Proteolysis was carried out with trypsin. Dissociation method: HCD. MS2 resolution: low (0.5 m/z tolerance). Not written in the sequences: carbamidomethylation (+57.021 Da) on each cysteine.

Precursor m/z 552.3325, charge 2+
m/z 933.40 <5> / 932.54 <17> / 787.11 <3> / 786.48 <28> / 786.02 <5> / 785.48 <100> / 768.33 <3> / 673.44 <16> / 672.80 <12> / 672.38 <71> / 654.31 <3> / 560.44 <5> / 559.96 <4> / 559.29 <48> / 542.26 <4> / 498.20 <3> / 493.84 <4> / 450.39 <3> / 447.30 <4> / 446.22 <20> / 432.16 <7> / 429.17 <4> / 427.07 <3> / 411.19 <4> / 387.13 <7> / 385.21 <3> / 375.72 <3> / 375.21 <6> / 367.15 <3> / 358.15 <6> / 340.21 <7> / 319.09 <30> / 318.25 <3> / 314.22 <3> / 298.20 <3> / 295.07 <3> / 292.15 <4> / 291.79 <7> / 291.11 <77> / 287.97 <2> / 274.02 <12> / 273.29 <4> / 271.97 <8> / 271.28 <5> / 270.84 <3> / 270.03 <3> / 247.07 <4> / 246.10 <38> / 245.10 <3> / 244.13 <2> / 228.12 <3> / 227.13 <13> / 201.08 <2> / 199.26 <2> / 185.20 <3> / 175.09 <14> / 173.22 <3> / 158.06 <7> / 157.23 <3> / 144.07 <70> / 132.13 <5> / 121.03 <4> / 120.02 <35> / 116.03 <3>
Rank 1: LLRCKGSLR with an M+1 precursor [highly likely, 90%]
Chemical formula: C46H87N17O12S; Cleavages seen: 4 of 8
Assigned peaks: 175.09 = y_1 +R; 375.21 = y_3 +SL; 432.16 = y_4 +G; 227.13 = b_2 +LL; 158.06 = y_1-NH3; 358.15 = y_3-NH3; 542.26 = y_5-H2O; 654.31 = b_5-NH3; 199.26 = a_2